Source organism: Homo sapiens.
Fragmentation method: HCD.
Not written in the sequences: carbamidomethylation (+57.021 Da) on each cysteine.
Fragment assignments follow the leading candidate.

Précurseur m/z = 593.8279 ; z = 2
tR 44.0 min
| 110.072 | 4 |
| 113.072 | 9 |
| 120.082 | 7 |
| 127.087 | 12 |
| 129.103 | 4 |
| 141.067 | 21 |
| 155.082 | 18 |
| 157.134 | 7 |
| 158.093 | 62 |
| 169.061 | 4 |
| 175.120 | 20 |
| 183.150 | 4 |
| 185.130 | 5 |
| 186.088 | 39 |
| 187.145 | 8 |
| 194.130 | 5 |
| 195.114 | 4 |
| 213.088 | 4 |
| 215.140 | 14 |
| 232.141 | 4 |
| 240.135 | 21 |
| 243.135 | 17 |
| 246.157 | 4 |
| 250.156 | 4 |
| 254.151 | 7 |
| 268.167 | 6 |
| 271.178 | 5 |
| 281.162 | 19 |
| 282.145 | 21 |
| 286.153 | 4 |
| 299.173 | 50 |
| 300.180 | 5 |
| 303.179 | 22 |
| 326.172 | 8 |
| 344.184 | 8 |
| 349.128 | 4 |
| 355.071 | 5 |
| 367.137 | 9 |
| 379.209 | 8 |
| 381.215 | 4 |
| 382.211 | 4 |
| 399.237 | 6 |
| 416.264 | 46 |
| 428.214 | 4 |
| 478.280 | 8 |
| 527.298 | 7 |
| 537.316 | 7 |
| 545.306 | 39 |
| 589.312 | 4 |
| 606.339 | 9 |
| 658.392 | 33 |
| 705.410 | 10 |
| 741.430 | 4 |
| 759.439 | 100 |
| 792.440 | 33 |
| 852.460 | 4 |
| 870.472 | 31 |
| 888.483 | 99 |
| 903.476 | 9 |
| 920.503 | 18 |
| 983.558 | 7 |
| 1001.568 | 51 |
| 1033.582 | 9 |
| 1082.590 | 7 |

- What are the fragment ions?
  175.120 = y1; 246.157 = y2; 303.179 = y3; 416.264 = y4; 545.306 = y5; 658.392 = y6; 759.439 = y7; 888.483 = y8; 1001.568 = y9; 186.088 = b2; 299.173 = b3; 428.214 = b4; 286.153 = y3-17; 399.237 = y4-17; 527.298 = y5-18; 741.430 = y7-18; 870.472 = y8-18; 983.558 = y9-18; 169.061 = b2-17; 281.162 = b3-18; 282.145 = b3-17; 158.093 = a2; 271.178 = a3; 157.134 = internal AL-28; 185.130 = internal AL; 187.145 = internal TL-28; 215.140 = internal TL; 243.135 = internal LE; 326.172 = internal LET-18; 344.184 = internal LET

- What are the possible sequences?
  1. NALETLELGAR - 99%

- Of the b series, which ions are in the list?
  b2, b3 and b4.

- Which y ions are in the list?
  y1, y2, y3, y4, y5, y6, y7, y8 and y9.